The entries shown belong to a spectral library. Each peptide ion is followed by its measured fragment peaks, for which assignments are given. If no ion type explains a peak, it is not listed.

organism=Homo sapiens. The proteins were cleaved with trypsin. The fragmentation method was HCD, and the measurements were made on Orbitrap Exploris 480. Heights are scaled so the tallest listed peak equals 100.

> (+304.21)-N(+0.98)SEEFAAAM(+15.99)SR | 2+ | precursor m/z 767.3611
120.080 4.6 immonium F
158.092 2.2 y1-NH3
175.119 8.9 y1
245.124 3.5 y2-NH3
262.150 4.8 y2
305.214 4.1 tag ion
392.245 1.6 a1
420.240 26.0 b1
487.261 1.6 y5-CH4SO
507.272 1.5 b2
558.299 1.5 y6-CH4SO
636.315 1.7 b3
705.367 5.6 y7-CH4SO
735.362 100.0 precursor-CH4SO²⁺
737.364 1.9 a4
758.355 1.7 precursor-H2O²⁺
765.357 8.6 b4
834.407 4.6 y8-CH4SO
884.430 6.6 a5
912.425 5.5 b5
983.463 6.8 b6
1050.483 49.0 y10-CH4SO
1054.498 4.4 b7
1114.482 10.0 y10
1125.536 2.8 b8
How sure: secure, 99%